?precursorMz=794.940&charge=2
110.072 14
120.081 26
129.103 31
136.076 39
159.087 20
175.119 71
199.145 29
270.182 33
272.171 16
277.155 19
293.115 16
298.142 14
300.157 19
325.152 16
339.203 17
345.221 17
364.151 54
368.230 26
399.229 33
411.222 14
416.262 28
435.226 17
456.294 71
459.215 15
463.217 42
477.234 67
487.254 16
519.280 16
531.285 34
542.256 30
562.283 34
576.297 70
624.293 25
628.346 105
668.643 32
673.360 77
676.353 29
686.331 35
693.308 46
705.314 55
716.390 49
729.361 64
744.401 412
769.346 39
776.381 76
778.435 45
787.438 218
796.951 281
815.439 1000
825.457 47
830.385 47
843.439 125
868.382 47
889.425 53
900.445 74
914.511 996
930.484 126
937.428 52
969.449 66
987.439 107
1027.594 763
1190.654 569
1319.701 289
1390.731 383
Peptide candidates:
* VVAEYLVAAQEAAVR 99%
Theoretical neutral mass: 1587.8621 Da; Cleavages seen: 11 of 14; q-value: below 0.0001; Measured neutral mass: 1587.865 Da
Assigned peaks: y1 at 175.12, y3 at 345.22, y4 at 416.26, y6 at 673.36, y7 at 744.40, y8 at 815.44, y9 at 914.51, y10 at 1027.59, y11 at 1190.65, y12 at 1319.70, y13 at 1390.73, b2 at 199.15, b3 at 270.18, b4 at 399.23, b5 at 562.28, int. YL at 277.16, int. EY at 293.12, int. VAE at 300.16, int. AEY at 364.15, int. VAEY at 463.22, int. AEYL at 477.23, imm. Y at 136.08

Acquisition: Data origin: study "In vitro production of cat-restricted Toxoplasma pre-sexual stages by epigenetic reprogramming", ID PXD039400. The study covers Homo sapiens and Toxoplasma gondii RH. Sample details: strain: RH AP2XII-1 mAID / AP2XI-2 mAID; material: infected human foreskin fibroblast cells; genotype: AP2XII-1 and AP2XI-2 conditional double knockdown (auxin-inducible degron); treatment: indole-3-acetic acid (AP2 depletion); time: 48 h; medium: DMEM with 10% fetal bovine serum. Protease used: trypsin. Measurements were performed with Q Exactive HF as the instrument.